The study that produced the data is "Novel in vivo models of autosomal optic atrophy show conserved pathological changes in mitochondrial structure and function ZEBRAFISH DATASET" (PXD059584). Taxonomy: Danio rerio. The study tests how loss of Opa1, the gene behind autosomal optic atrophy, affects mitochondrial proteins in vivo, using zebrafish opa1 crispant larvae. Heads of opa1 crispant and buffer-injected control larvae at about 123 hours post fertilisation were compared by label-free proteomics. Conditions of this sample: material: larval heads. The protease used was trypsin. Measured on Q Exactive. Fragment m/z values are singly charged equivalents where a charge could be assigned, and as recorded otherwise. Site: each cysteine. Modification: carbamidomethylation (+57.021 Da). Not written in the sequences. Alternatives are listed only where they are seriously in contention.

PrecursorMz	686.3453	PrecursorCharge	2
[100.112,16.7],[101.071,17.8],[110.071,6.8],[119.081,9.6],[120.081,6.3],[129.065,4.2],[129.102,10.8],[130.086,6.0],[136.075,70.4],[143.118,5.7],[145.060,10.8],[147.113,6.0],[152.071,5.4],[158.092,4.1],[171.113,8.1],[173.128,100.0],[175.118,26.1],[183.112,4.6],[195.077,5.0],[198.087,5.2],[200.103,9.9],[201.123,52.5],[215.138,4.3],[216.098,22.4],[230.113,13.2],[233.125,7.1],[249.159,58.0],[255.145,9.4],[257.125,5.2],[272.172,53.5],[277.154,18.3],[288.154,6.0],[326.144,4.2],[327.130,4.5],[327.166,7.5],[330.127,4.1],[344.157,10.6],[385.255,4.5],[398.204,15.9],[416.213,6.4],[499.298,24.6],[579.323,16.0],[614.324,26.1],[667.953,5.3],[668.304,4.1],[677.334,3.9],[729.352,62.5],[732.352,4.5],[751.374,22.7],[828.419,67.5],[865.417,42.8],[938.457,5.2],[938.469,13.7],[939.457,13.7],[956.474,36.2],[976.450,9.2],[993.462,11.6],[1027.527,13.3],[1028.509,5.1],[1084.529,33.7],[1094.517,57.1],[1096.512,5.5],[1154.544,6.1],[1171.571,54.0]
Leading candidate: SLSGAQVDDNIPR - very strong
PTMs: none
Chemical formula: C56H94N18O22
Bonds covered: 10 of 12
Cleavage: one end was not made by the enzyme
Residues the ladder does not order: S1-L2, G4-A5
Fragment annotation:
101.071,imm Q
129.065,internal-GA
145.060,internal-SG
158.092,y1-NH3
173.128,a2
175.118,y1
183.112,b2-H2O
198.087,internal-SGA-H2O
200.103,internal-AQ
201.123,b2
216.098,internal-SGA
255.145,y2-NH3
257.125,internal-GAQ
272.172,y2
288.154,b3
327.166,b4-H2O
330.127,internal-VDD
344.157,internal-SGAQ
385.255,y3
398.204,b5-H2O
416.213,b5
499.298,y4
614.324,y5
677.334,precursor-H2O^2
729.352,y6
828.419,y7
938.469,y8-H2O
939.457,y8-NH3
956.474,y8
1084.529,y10
1154.544,y11-NH3
1171.571,y11